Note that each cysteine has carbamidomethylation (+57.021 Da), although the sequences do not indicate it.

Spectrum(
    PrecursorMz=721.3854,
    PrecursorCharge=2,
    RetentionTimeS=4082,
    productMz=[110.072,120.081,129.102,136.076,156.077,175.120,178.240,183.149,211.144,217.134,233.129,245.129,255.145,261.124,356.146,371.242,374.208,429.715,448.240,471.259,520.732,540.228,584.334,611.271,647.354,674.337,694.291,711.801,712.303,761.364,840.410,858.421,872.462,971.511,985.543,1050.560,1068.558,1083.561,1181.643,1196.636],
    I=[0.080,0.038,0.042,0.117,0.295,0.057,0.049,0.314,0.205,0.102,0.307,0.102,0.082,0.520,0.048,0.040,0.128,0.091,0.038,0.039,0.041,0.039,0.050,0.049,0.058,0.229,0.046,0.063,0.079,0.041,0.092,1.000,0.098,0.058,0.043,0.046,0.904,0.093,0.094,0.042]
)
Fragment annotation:
- 129.10: y1-H2O
- 136.08: imm. Y
- 183.15: internal PI-CO
- 211.14: internal PI
- 233.13: a2
- 261.12: b2
- 356.15: internal PEE
- 374.21: b3
- 429.72: y8²⁺
- 448.24: y4
- 471.26: b4
- 540.23: internal PSPEE
- 611.27: internal PSPEEA
- 674.34: y6
- 761.36: y7
- 840.41: y8-H2O
- 858.42: y8
- 971.51: y9
- 1068.56: y10
- 1181.64: y11
Rank 1: YPIPIPSPEEATK (99%)
Modifications: none | Elemental formula: C67H104N14O21 | Calculated mass: 1440.7500 Da | Mass error: +4.3 ppm | Matched intensity: 74% | Cleavages seen: 7 of 12 | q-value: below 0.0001 | Neutral mass: 1440.756 Da

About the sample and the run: Material from Moorella thermoacetica ATCC 39073 was analysed. Sample details: strain: ATCC 39073. enzyme=trypsin. Mass spectrometer Orbitrap Fusion Lumos, fragmentation HCD.